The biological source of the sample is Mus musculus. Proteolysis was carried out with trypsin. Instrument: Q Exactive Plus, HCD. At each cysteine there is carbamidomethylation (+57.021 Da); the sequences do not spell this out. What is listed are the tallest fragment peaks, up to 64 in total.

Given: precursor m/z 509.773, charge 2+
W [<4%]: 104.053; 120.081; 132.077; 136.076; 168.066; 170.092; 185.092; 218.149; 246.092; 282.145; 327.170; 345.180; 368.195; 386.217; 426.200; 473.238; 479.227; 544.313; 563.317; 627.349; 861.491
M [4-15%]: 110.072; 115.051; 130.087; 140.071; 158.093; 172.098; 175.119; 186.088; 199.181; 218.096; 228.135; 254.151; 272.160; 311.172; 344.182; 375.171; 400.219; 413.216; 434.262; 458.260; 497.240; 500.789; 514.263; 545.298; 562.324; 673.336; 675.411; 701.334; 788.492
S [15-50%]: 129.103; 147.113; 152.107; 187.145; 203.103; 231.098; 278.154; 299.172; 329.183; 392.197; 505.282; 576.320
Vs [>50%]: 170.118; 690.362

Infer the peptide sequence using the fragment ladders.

Since the precursor at m/z 509.773 has charge 2+, its neutral mass is 1017.531 Da.

We read the y series from the C-terminus, starting from water plus a proton (19.018):
y1 147.113: +128.095 = K
y2 278.154: +131.041 = M
y3 392.197: +114.043 = N
y4 505.282: +113.085 = L/I
y5 576.320: +71.038 = A
y6 690.362: +114.042 = N
Taking the last y ion from MH+ leaves 328.18 = a stretch that the mass alone does not identify

Series: b; read from: N-terminus; start: a proton (1.007):
b ion 115.051: +114.044 = possibly N, or G + G
b ion 329.183: +214.132 = a gap, perhaps L/I + T
b ion 514.263: +185.080 = a gap, perhaps A + N, or G + Q
b ion 627.349: +113.086 = L/I
What is left from the last b ion to MH+ less water: 373.18 = a stretch that the mass alone does not identify

The steps fix [114.044 Da][214.132 Da]NALNMK, where a mass stands for residues that they leave open. Any L could be I.

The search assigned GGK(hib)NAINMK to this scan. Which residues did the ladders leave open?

114.044: GG, 114.043 by calculation
214.132: K(hib), 214.132 by calculation
Calculated mass 1017.528 Da; observed 1017.531 Da.

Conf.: fairly confident, 90%
Fragment ions: 147.113 y_1, 278.154 y_2, 392.197 y_3, 505.282 y_4, 576.320 y_5, 690.362 y_6, 115.051 b_2, 329.183 b_3, 514.263 b_5, 627.349 b_6, 129.103 y_1-H2O, 130.087 y_1-NH3, 375.171 y_3-NH3, 673.336 y_6-NH3, 311.172 b_3-H2O, 426.200 b_4-NH3, 497.240 b_5-NH3, 299.172 int NAI, 400.219 int K(hib)NA, 413.216 int NAIN, 104.053 imm(M)